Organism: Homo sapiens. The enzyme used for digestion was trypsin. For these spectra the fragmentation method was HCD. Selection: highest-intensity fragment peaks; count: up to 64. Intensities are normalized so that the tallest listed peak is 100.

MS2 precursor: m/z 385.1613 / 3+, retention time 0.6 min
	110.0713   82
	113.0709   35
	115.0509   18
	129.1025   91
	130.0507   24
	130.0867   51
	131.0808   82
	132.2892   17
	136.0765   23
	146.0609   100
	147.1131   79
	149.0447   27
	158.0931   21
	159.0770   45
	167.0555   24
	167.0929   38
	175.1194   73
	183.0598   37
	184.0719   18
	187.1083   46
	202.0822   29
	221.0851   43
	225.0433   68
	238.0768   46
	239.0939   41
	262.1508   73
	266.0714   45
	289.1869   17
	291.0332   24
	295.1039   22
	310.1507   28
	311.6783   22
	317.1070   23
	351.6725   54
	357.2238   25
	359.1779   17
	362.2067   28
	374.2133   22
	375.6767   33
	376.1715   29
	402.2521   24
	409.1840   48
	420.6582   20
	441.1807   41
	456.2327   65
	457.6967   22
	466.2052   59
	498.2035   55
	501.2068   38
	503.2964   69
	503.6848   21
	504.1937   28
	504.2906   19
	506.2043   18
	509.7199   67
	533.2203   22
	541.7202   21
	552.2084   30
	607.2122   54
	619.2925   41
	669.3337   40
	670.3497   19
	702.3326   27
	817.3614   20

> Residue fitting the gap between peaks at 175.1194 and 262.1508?
The spacing comes out at 87.0314. That corresponds to serine (S), residue mass 87.0320.

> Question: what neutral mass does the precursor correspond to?
Using (m/z − 1.00728) × 3, the mass is 1152.462 Da.

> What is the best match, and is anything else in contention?
1. ASNDM[+15.9949]YH[+57.0215]SR, probability 90%

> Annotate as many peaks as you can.
immonium H 110.0713; a2 131.0808; immonium Y 136.0765; y1-NH3 158.0931; b2 159.0770; y1 175.1194; y2 262.1508; y4++ 310.1507; int(SND) 317.1070; y6-CH4SO++ 409.1840; y6++ 441.1807; y3 456.2327; y7-CH4SO++ 466.2052; y7++ 498.2035; y8-CH4SO++ 509.7199; y8++ 541.7202; y4 619.2925; y5-CH4SO 702.3326; y6-CH4SO 817.3614

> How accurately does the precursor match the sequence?
Calculation gives m/z 385.1612, hence an error of +0.2 ppm.

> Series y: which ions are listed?
y1, y2, y3, y4, y6, y7 and y8.

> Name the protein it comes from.
Cystatin-C (CST3, P01034), residues 63 to 71.

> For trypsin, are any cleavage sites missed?
Count: 0.